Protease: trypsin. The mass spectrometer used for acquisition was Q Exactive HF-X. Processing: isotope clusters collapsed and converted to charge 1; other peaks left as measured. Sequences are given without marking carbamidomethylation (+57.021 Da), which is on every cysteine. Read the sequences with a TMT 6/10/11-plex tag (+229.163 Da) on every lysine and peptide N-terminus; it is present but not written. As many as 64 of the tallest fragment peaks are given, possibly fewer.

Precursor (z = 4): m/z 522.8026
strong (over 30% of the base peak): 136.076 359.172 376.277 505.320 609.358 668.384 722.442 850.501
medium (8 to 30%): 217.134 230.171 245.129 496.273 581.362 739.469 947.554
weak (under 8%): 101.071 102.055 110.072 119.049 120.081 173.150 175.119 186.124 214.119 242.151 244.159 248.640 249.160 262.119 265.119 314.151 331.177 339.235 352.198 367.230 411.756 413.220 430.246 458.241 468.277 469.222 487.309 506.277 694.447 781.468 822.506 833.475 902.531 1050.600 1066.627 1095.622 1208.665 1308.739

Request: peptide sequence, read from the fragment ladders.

The precursor m/z of 522.8026 at charge 4+ translates to a neutral mass of 2087.181 Da.

y series | from C-terminus | start H2O + H+ (19.018):
y1 376.277: +357.259 = K(+229.16)
y2 505.320: +129.043 = E
y3 668.384: +163.064 = Y
y4 781.468: +113.084 = L/I
Mass difference, last y ion to MH+: 1306.72 = unidentified residues

b ladder, read from the N-terminal end, beginning with a proton (1.007):
b1 367.230: +366.223 = H with the terminal +229.16
b2 496.273: +129.043 = E
b3 609.358: +113.085 = L/I
b4 722.442: +113.084 = L/I
b5 850.501: +128.059 = Q
b6 947.554: +97.053 = P
b8 1208.665: +261.111 = a gap that fits F + N (order open)

The complement of y 781.468 lies 99.06 from b 1208.665: V

Putting the steps together: HELLQP<gap 261.111>VLYEK. This is not a full sequence. Any L could be I.

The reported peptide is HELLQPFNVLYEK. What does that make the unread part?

FN weighs 261.111, for the gap of 261.111.
Calculated mass 2087.182 Da; observed 2087.181 Da.

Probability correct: 0.99
Identified fragments: 376.28 (y1); 505.32 (y2); 668.38 (y3); 781.47 (y4); 367.23 (b1); 496.27 (b2); 248.64 (b2++); 609.36 (b3); 722.44 (b4); 850.50 (b5); 947.55 (b6); 1208.67 (b8); 487.31 (y2-H2O); 244.16 (y2-H2O++); 833.48 (b5-NH3); 339.24 (a1); 468.28 (a2); 581.36 (a3); 694.45 (a4); 822.51 (a5); 186.12 (int. NV-CO); 214.12 (int. NV); 217.13 (int. PF-CO); 242.15 (int. LQ); 245.13 (int. PF); 262.12 (int. FN); 359.17 (int. PFN); 458.24 (int. PFNV); 101.07 (imm(Q)); 102.06 (imm(E)); 110.07 (imm(H)); 120.08 (imm(F)); 136.08 (imm(Y)); 230.17 (intact tag)